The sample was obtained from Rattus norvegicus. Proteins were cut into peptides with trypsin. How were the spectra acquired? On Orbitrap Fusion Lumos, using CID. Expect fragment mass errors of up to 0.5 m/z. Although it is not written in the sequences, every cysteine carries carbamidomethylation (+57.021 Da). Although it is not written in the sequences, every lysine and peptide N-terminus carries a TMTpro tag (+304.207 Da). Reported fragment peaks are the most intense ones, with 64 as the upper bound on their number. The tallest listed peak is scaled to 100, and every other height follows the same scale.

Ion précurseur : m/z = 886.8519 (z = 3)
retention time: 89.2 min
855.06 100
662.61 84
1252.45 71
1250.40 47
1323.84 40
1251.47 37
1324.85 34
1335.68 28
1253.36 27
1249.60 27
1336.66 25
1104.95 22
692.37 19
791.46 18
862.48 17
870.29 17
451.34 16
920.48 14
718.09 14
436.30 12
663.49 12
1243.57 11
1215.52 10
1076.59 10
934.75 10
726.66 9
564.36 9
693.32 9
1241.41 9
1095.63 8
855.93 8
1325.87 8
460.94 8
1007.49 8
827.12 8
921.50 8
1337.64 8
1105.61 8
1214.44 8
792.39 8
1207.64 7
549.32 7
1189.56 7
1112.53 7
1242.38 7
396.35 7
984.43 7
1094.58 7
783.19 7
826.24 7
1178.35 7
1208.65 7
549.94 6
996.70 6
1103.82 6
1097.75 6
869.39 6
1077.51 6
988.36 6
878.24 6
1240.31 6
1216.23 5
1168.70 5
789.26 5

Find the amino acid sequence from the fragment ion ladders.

Precursor at m/z 886.8519 and 3+, hence neutral mass 2657.534 Da.

The y series is read from the C-terminus and starts from water plus a proton (19.018):
y1 451.34: +432.32 = K(+304.21)
y3 996.70: +545.36 = a gap consistent with K(+304.21) + L/I
y4 1097.75: +101.05 = T
y6 1323.84: +226.09 = a gap consistent with E + P, or L/I + L/I
Mass difference, last y ion to MH+: 1334.70 = residues not identified by this step

b fragments, read from the N-terminus, starting with one proton (1.007):
b1 436.30: +435.29 = M with the terminal +304.21
b2 564.36: +128.06 = Q
b3 692.37: +128.01 = Q
b4 791.46: +99.09 = V
b5 920.48: +129.02 = E
b6 1007.49: +87.01 = S
b7 1094.58: +87.09 = S
b8 1207.64: +113.06 = L/I
b9 1335.68: +128.04 = Q

From these steps alone: MQQVESSLQ{226.09}T{545.36}K. Each L may be isoleucine.

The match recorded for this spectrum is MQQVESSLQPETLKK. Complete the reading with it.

226.09 Da is PE, whose residues add up to 226.095.
545.36 Da is LK[TMTpro], whose residues add up to 545.386.
The whole peptide comes to 2657.524 Da, against 2657.534 measured.

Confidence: near certain, 99%
Fragment ions:
ion	m/z
b1	436.30
y1	451.34
b2	564.36
y6 2+	662.61
b3	692.37
b3 isotope	693.32
y7 2+	726.66
y8 2+	783.19
b4	791.46
b4 isotope	792.39
y10 2+	870.29
b5	920.48
b5 isotope	921.50
y11 2+	934.75
y3	996.70
b6	1007.49
b7-H2O	1076.59
b7	1094.58
b14-H2O 2+	1095.63
y4	1097.75
b14 2+	1104.95
b8	1207.64
b8 isotope	1208.65
y6	1323.84
y6 isotope	1324.85
b9	1335.68
b9 isotope	1336.66